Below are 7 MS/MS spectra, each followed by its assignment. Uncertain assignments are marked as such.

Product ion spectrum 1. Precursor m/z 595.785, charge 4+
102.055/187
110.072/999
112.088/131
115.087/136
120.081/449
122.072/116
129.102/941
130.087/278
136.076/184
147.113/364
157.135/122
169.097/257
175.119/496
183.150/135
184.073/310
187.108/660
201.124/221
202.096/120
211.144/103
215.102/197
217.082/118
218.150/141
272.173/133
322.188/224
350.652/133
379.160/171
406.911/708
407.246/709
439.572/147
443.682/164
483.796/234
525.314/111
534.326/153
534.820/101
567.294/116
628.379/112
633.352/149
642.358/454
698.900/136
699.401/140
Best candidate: HAGHGGS(+79.97)GGGEISETPLSQRPLR
Assignment confidence: high
Annotation: 102.055 = imm(E) | 110.072 = imm(H) | 112.088 = imm(R-NH3) | 175.119 = y1 | 202.096 = b4++ | 350.652 = b9-H3PO4++ | 379.160 = b10-H3PO4++ | 443.682 = b11-H3PO4++ | 483.796 = y8++ | 525.314 = y9-H2O++ | 534.326 = y9++ | 633.352 = y11-H2O++ | 642.358 = y11++ | 698.900 = y12++ | 699.401 = y12++ 13C

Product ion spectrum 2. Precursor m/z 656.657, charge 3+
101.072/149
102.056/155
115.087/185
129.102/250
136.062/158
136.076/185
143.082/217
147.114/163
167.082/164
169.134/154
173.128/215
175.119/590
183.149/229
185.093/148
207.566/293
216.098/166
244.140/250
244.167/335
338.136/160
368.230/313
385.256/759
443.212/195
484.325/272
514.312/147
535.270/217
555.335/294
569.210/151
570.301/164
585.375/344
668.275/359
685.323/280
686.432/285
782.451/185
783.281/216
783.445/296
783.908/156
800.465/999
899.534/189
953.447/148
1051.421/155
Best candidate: RSS(+79.97)TGVDGQTVNTTVPIR
Assignment confidence: low
Other possibilities: RS(+79.97)STGVDGQTVNTTVPIR (very low); RSST(+79.97)GVDGQTVNTTVPIR (very low)
Annotation, assuming the first: 101.072 = imm(Q) | 175.119 = y1 | 216.098 = int NT | 244.140 = b2 | 368.230 = y3-NH3 | 385.256 = y3 | 484.325 = y4 | 569.210 = b5 | 570.301 = b6-H3PO4 | 585.375 = y5 | 668.275 = b6 | 685.323 = b7-H3PO4 | 782.451 = y7-H2O | 783.445 = y7-NH3 | 800.465 = y7 | 899.534 = y8 | 1051.421 = b10-H2O

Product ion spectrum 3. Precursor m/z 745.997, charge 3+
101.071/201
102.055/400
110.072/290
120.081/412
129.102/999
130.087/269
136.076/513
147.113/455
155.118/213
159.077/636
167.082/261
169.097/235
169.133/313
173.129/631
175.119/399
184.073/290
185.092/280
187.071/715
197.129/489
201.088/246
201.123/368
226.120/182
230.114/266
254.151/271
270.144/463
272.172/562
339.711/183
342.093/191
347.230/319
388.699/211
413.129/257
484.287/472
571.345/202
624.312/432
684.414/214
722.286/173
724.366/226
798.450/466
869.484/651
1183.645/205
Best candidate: DAS(+79.97)PSEDAAEGGSLANSIHSLK
Assignment confidence: low
Other possibilities: DASPS(+79.97)EDAAEGGSLANSIHSLK (very low)
Annotation, assuming the first: 102.055 = imm(E) | 110.072 = imm(H) | 129.102 = y1-H2O | 130.087 = y1-NH3 | 147.113 = y1 | 159.077 = a2 | 187.071 = b2 | 347.230 = y3 | 484.287 = y4 | 684.414 = y6 | 798.450 = y7 | 869.484 = y8 | 1183.645 = y12

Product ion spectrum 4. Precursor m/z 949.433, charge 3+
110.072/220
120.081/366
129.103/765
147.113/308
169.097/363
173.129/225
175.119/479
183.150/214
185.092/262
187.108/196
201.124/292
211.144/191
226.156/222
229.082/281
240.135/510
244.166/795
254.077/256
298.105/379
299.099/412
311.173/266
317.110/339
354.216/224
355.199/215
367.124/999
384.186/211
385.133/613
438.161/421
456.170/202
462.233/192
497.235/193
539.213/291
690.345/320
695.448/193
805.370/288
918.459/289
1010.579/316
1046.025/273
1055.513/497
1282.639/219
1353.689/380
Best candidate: (+42.01)-ADS(+79.97)SATTPAAAADQLANLHLDEVTGER
Assignment confidence: low
Other possibilities: (+42.01)-ADSSATT(+79.97)PAAAADQLANLHLDEVTGER (low); (+42.01)-ADSS(+79.97)ATTPAAAADQLANLHLDEVTGER (very low)
Annotation, assuming the first: 110.072 = imm(H) | 175.119 = y1 | 229.082 = b2 | 240.135 = int PAA | 298.105 = b3-H3PO4 | 311.173 = int PAAA | 385.133 = b4-H3PO4 | 456.170 = b5-H3PO4 | 462.233 = y4 | 497.235 = int PAAAAD | 690.345 = y6 | 805.370 = y7 | 918.459 = y8 | 1046.025 = y20++ | 1055.513 = y9 | 1282.639 = y11 | 1353.689 = y12

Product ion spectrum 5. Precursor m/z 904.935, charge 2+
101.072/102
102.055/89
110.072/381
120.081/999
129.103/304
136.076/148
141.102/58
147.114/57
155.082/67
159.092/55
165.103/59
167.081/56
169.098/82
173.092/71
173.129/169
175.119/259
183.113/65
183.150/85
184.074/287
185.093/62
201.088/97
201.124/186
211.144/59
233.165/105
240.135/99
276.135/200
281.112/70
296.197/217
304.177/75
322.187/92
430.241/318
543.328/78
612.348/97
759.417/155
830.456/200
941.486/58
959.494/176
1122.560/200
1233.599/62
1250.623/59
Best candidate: ISLFQYEAFS(+79.97)LPASR
Assignment confidence: very high
Annotation: 101.072 = imm(Q) | 102.055 = imm(E) | 120.081 = imm(F) | 136.076 = imm(Y) | 141.102 = int PA-CO | 169.098 = int PA | 173.092 = int EA-CO | 173.129 = a2 | 175.119 = y1 | 183.113 = b2-H2O | 183.150 = int LP-CO | 201.088 = int EA | 201.124 = b2 | 211.144 = int LP | 276.135 = int FQ | 296.197 = b3-H2O | 430.241 = y4 | 543.328 = y5 | 612.348 = y6-H3PO4 | 759.417 = y7-H3PO4 | 830.456 = y8-H3PO4 | 959.494 = y9-H3PO4 | 1122.560 = y10-H3PO4 | 1250.623 = y11-H3PO4

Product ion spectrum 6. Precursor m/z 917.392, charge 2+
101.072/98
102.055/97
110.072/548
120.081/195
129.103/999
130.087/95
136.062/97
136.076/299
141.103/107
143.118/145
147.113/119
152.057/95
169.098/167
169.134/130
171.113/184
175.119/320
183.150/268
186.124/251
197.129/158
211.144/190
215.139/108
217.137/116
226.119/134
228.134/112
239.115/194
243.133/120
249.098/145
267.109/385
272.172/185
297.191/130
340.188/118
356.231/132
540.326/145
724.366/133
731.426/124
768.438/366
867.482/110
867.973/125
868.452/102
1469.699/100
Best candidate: HETGS(+79.97)IDSFTYGVANR
Assignment confidence: very low
Other possibilities: HETGSIDS(+79.97)FTYGVANR (very low); HET(+79.97)GSIDSFTYGVANR (very low); HETGSIDSFT(+79.97)YGVANR (very low)
Annotation, assuming the first: 102.055 = imm(E) | 110.072 = imm(H) | 120.081 = imm(F) | 136.076 = imm(Y) | 175.119 = y1 | 228.134 = int GVA | 239.115 = a2 | 249.098 = b2-H2O | 267.109 = b2 | 1469.699 = y14-H3PO4

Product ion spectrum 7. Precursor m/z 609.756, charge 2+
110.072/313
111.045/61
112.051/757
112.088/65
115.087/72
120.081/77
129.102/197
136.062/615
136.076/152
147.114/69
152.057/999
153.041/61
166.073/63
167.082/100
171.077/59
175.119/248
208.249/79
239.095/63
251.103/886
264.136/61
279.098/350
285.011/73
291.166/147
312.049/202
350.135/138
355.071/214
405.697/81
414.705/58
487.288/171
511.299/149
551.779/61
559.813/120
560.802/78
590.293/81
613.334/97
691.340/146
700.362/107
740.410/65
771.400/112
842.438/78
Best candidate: DYAASGS(+79.97)PVSGK
Assignment confidence: moderate
Other possibilities: DYAAS(+79.97)GSPVSGK (very low)
Annotation, assuming the first: 129.102 = y1-H2O | 136.076 = imm(Y) | 147.114 = y1 | 251.103 = a2 | 279.098 = b2 | 291.166 = y3 | 350.135 = b3 | 487.288 = y5 | 613.334 = y7-H3PO4 | 700.362 = y8-H3PO4 | 771.400 = y9-H3PO4 | 842.438 = y10-H3PO4

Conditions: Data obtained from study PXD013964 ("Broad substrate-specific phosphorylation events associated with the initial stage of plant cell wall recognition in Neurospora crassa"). Sample source (organism): Neurospora crassa. Proteolytic enzyme: trypsin. Instrument for these spectra: Q Exactive.